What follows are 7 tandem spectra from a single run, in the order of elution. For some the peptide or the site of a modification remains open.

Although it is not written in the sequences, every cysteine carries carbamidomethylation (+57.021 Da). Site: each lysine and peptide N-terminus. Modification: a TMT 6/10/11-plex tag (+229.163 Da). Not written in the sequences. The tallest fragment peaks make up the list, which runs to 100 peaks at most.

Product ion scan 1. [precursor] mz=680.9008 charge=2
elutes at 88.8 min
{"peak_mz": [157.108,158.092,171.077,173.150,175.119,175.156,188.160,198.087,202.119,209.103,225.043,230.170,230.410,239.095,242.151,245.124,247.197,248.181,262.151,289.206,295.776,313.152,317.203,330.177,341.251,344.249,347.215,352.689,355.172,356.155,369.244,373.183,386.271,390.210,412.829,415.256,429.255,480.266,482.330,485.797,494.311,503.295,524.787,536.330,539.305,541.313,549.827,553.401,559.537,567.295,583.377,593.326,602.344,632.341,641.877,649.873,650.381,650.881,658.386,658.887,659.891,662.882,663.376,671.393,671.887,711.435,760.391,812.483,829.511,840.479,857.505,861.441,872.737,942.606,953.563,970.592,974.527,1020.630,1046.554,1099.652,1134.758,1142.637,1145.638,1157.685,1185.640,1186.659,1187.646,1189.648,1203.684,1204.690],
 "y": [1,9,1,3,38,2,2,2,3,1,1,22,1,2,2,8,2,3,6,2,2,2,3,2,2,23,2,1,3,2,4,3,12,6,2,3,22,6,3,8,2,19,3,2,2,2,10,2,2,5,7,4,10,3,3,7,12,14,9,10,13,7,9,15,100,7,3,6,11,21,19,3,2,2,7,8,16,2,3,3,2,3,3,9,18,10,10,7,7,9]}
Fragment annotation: [(175.119, "y1"), (262.151, "y2"), (390.210, "y3"), (503.295, "y4"), (632.341, "y5"), (760.391, "y6"), (861.441, "y7"), (974.527, "y8"), (386.271, "b1"), (857.505, "b5"), (429.255, "b5²⁺"), (970.592, "b6"), (485.797, "b6²⁺"), (549.827, "b7²⁺"), (157.108, "y1-H2O"), (158.092, "y1-NH3"), (245.124, "y2-NH3"), (373.183, "y3-NH3"), (482.330, "b2-NH3"), (583.377, "b3-NH3"), (711.435, "b4-NH3"), (840.479, "b5-NH3"), (953.563, "b6-NH3"), (541.313, "b7-NH3²⁺"), (829.511, "a5"), (671.393, "precursor-H2O²⁺"), (671.887, "precursor-NH3²⁺"), (242.151, "int(IQ)"), (230.170, "tag ion")]
Call: RLTQEIQSR selected as M+1
Estimated confidence: 99%
Monoisotopic mass: 1358.7833 Da; From protein: Envoplakin (EVPL, Q92817)

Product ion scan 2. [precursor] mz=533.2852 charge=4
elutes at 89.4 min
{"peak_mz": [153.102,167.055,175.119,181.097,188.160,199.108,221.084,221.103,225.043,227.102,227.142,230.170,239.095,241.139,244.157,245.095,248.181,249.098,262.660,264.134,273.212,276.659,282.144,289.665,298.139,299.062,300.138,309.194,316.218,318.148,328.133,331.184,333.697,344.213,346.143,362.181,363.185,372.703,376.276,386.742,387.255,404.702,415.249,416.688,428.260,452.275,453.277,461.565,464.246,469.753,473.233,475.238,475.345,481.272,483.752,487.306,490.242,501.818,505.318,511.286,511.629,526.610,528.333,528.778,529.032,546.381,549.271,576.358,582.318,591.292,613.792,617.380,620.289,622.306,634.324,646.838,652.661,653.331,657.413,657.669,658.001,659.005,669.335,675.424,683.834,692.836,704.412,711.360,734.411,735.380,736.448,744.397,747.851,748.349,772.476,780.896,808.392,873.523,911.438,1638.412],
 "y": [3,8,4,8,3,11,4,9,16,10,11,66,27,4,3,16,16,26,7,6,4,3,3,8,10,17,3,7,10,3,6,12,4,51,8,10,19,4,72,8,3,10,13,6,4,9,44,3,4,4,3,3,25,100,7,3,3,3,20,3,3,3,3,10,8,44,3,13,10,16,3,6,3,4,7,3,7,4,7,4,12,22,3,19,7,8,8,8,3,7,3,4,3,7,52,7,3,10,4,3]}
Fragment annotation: [(376.276, "y1"), (505.318, "y2"), (452.275, "y5²⁺"), (582.318, "y7²⁺"), (646.838, "y8²⁺"), (711.360, "y9²⁺"), (526.610, "y10³⁺"), (344.213, "b1"), (415.249, "b2"), (276.659, "b3²⁺"), (483.752, "b6²⁺"), (549.271, "b7²⁺"), (613.792, "b8²⁺"), (461.565, "b9³⁺"), (487.306, "y2-H2O"), (244.157, "y2-H2O²⁺"), (780.896, "y10-NH3²⁺"), (475.238, "b6-NH3²⁺"), (747.851, "b10-NH3²⁺"), (316.218, "a1"), (387.255, "a2"), (528.778, "precursor-NH3⁴⁺"), (230.170, "tag ion"), (529.032, "precursor-NH3⁴⁺+i"), (748.349, "b10-NH3²⁺+i")]
Call: NAHREEMERELEK selected as M+1
Estimated confidence: 99%
Monoisotopic mass: 2128.1101 Da; From protein: Myosin phosphatase Rho-interacting protein (MPRIP, Q6WCQ1)

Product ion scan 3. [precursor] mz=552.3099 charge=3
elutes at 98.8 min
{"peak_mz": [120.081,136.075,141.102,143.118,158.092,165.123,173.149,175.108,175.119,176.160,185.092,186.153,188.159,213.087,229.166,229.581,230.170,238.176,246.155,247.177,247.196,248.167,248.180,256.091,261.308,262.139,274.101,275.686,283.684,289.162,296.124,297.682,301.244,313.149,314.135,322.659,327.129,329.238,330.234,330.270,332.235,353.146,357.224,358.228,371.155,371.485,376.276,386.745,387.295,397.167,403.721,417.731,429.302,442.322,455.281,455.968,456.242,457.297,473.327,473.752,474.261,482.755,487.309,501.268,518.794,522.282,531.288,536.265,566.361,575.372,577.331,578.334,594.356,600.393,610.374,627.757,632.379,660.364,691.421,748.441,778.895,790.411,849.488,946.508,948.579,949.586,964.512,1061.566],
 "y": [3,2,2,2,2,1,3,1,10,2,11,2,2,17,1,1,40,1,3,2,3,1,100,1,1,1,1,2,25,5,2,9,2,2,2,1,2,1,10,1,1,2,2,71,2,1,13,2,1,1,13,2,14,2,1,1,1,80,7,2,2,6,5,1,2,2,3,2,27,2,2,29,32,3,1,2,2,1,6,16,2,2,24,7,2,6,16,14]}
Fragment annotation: [(376.276, "y1"), (246.155, "y2²⁺"), (578.334, "y3"), (748.441, "y5"), (849.488, "y6"), (1061.566, "y8"), (531.288, "y8²⁺"), (358.228, "b1"), (457.297, "b2"), (594.356, "b3"), (297.682, "b3²⁺"), (403.721, "b5²⁺"), (964.512, "b7"), (482.755, "b7²⁺"), (522.282, "y8-H2O²⁺"), (577.331, "b3-NH3"), (473.752, "b7-H2O²⁺"), (330.234, "a1"), (429.302, "a2"), (566.361, "a3"), (185.092, "int(PD-CO)"), (213.087, "int(PD)"), (256.091, "int(DTG-H2O)"), (274.101, "int(DTG)"), (296.124, "int(PDT-H2O)"), (314.135, "int(PDT)"), (371.155, "int(PDTG)"), (230.170, "tag ion")]
Call: QVHPDTGISS(+27.99)K
Estimated confidence: 60%
Close rivals: QVHPDTGIS(+27.99)SK (prob. 30%)

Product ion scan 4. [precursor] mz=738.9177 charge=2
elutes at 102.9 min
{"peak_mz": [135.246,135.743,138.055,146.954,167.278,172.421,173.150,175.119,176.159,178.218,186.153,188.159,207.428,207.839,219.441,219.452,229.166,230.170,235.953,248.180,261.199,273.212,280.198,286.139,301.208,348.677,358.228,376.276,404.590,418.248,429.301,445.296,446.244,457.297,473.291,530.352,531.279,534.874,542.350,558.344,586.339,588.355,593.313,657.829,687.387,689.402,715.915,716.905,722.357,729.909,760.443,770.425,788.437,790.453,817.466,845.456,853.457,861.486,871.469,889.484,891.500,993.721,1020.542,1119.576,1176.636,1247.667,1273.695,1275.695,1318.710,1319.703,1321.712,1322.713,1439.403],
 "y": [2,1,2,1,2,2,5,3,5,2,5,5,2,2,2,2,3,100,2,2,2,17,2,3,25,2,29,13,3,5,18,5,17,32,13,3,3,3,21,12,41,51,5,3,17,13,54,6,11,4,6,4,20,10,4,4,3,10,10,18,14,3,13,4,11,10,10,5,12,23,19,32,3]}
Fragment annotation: [(376.276, "y1"), (588.355, "y3"), (689.402, "y4"), (790.453, "y5"), (891.500, "y6"), (1020.542, "y7"), (1176.636, "y9"), (301.208, "b1"), (358.228, "b2"), (457.297, "b3"), (586.339, "b4"), (687.387, "b5"), (788.437, "b6"), (889.484, "b7"), (473.291, "y2-H2O"), (770.425, "b6-H2O"), (871.469, "b7-H2O"), (273.212, "a1"), (429.301, "a3"), (558.344, "a4"), (760.443, "a6"), (861.486, "a7"), (729.909, "precursor-H2O²⁺"), (286.139, "int(GVE)"), (230.170, "tag ion")]
Call: AGVETTTPS(+27.99)K
Estimated confidence: 85%
Close rivals: other (prob. 15%)
Monoisotopic mass: 1475.8237 Da

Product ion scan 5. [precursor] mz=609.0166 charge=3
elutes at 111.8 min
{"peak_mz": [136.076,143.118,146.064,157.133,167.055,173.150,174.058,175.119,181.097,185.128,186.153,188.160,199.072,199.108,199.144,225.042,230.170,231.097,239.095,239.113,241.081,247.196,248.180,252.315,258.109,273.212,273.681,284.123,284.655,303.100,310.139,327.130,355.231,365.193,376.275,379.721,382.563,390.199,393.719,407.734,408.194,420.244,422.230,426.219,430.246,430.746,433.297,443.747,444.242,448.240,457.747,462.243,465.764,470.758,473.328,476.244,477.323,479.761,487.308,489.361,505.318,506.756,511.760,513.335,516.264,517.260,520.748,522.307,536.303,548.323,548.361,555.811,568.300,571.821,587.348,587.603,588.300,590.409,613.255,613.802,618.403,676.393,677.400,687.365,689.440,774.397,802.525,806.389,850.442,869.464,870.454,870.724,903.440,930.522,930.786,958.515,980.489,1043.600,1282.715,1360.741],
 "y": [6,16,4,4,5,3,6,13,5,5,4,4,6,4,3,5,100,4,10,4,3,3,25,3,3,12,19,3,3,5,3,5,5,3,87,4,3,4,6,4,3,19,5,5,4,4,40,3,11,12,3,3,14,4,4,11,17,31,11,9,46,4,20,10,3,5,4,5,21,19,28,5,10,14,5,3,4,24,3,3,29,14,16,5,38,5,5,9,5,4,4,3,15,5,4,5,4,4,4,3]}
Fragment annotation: [(376.275, "y1"), (505.318, "y2"), (618.403, "y3"), (689.440, "y4"), (802.525, "y5"), (476.244, "b6²⁺"), (511.760, "b7²⁺"), (568.300, "b8²⁺"), (487.308, "y2-H2O"), (958.515, "b7-CH4SO"), (587.348, "precursor-CH4SO³⁺"), (230.170, "tag ion")]
Call: RTSM(+15.99)ETALALEK selected as M+1
Estimated confidence: 99%
Monoisotopic mass: 1823.0228 Da; From protein: F-box only protein 22 (FBXO22, Q8NEZ5)

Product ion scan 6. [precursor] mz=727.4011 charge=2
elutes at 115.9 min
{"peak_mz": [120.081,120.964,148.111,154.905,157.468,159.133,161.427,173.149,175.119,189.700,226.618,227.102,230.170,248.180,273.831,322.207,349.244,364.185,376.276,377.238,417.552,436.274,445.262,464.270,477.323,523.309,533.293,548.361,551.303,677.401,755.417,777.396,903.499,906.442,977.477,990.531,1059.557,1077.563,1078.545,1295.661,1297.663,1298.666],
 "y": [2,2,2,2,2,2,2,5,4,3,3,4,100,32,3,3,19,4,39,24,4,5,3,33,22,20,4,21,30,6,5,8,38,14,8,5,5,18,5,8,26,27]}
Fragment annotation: [(376.276, "y1"), (477.323, "y2"), (548.361, "y3"), (677.401, "y4"), (903.499, "y6"), (990.531, "y7"), (1077.563, "y8"), (377.238, "b1"), (464.270, "b2"), (551.303, "b3"), (777.396, "b5"), (906.442, "b6"), (977.477, "b7"), (1059.557, "y8-H2O"), (533.293, "b3-H2O"), (349.244, "a1"), (436.274, "a2"), (523.309, "a3"), (227.102, "int(PE)"), (120.081, "imm F"), (230.170, "tag ion")]
Call: FSSPEEATK
Estimated confidence: 99%
Monoisotopic mass: 1452.7866 Da

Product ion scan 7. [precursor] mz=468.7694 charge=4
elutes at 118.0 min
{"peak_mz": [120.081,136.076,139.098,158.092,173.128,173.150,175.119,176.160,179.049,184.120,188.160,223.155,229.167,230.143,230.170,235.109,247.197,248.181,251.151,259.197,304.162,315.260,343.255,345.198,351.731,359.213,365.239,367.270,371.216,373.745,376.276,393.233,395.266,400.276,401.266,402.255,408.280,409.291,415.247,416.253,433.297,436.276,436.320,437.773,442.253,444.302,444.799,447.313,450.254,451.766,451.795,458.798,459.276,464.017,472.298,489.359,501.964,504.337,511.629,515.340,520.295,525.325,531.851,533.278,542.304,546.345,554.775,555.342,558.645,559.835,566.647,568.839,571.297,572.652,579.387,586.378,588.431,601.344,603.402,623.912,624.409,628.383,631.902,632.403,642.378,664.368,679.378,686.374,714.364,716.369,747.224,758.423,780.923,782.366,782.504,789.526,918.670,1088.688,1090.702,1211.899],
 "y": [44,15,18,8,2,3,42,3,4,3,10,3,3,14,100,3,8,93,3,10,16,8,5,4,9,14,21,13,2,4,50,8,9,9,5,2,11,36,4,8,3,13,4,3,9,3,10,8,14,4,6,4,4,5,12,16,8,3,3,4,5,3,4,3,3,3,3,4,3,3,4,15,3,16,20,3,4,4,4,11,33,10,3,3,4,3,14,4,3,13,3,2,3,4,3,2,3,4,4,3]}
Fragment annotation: [(175.119, "y1"), (459.276, "y4"), (230.143, "y4²⁺"), (345.198, "b1"), (351.731, "b2²⁺"), (401.266, "b3²⁺"), (451.795, "b4²⁺"), (525.325, "b5²⁺"), (568.839, "b6²⁺"), (642.378, "b7²⁺"), (158.092, "y1-NH3"), (371.216, "y3-NH3"), (442.253, "y4-NH3"), (571.297, "y5-NH3"), (559.835, "b6-H2O²⁺"), (464.017, "precursor-H2O⁴⁺"), (120.081, "imm F"), (230.170, "tag ion")]
Call: DKVTFSFEAGRR selected as M+1
Estimated confidence: 99%
Monoisotopic mass: 1870.0467 Da; From protein: Docking protein 2 (DOK2, O60496)

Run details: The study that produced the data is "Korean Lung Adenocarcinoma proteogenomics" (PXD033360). This one is from Homo sapiens. The sample: material: lung tissue; clinical group: never-smoker lung adenocarcinoma without EGFR or ALK alteration; extract: tryptic peptides, high-pH reversed-phase fraction, global proteome; fraction: 14. Protease: trypsin. The instrument was Q Exactive, and the fragmentation method was HCD.